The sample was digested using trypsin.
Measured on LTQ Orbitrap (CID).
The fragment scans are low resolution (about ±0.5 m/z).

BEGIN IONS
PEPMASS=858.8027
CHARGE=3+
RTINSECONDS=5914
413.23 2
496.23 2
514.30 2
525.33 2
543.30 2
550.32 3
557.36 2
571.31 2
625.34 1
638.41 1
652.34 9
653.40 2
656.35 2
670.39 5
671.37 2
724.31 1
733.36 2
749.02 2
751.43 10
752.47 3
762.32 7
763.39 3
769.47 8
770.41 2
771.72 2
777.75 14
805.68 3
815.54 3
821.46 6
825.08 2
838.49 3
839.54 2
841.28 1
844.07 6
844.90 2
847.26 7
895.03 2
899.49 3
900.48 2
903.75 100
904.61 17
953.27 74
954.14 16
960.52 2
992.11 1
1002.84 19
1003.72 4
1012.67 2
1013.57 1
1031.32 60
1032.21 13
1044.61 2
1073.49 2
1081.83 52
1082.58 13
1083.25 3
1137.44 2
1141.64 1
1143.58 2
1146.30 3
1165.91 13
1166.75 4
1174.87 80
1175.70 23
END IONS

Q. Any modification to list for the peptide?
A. Nope.

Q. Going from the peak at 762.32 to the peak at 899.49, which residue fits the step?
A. The match is histidine (H): gap 137.17, residue mass 137.06.

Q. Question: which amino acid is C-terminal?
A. Lysine (K)

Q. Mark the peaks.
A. y4 = 550.32, y6 +PD = 762.32, y7 +H = 899.49, y8 +L = 1012.67, y12++ = 749.02, y13++ +I = 805.68, y15++ +PV = 903.75, y16++ +V = 953.27, y17++ +V = 1002.84, y18++ +G = 1031.32, y19++ +T = 1081.83, y20++ +E = 1146.30, y21++ +G = 1174.87, b4 = 413.23, b7 +TGV = 670.39, b8 +V = 769.47, y21-H2O++ = 1165.91, b5-H2O = 496.23, b8-H2O = 751.43, b7-H2O or b13-H2O++ = 652.34, y21-H2O+++ or y21-NH3+++ = 777.75, b7 isotope = 671.37, b8-H2O isotope = 752.47, y6 isotope = 763.39, b8 isotope = 770.41, y7 isotope = 900.48, y8 isotope = 1013.57

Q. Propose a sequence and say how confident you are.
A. IIGETGVVPVINQIELHPDFQQK - very high, 99%

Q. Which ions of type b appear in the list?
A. b4, b7 and b8.

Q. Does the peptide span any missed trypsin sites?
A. No missed cleavages.